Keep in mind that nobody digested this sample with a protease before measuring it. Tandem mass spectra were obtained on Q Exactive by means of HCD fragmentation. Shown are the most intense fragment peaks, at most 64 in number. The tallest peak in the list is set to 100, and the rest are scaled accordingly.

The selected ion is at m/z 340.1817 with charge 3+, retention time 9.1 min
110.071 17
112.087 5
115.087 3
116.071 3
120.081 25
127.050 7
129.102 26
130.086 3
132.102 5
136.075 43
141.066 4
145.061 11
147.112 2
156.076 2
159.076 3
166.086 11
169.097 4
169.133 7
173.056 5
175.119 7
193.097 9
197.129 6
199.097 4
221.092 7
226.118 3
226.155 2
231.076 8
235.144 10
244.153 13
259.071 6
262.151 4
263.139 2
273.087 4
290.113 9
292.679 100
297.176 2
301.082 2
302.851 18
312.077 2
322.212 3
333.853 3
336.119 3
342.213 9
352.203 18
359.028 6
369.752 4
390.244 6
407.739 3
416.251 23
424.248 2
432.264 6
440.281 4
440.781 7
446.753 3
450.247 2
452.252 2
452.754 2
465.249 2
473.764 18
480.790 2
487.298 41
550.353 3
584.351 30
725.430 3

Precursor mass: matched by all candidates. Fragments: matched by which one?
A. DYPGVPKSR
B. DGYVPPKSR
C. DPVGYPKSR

Chosen: B (DGYVPPKSR). Matches among the b and y ions: 6 for A, 11 for B and 6 for C.

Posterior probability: 99%
Ion assignments: 112.087 Imm-R-NH3, 136.075 Imm-Y, 145.061 a2, 169.133 int. VP-CO, 173.056 b2, 175.119 y1, 193.097 int. GY-CO, 197.129 int. VP, 221.092 int. GY, 226.155 int. PK, 235.144 int. YV-CO, 244.153 y4++, 262.151 y2, 263.139 int. YV, 292.679 y5++, 336.119 b3, 342.213 y6++, 390.244 y3, 452.252 y8++, 452.754 y8++ isotope, 487.298 y4, 584.351 y5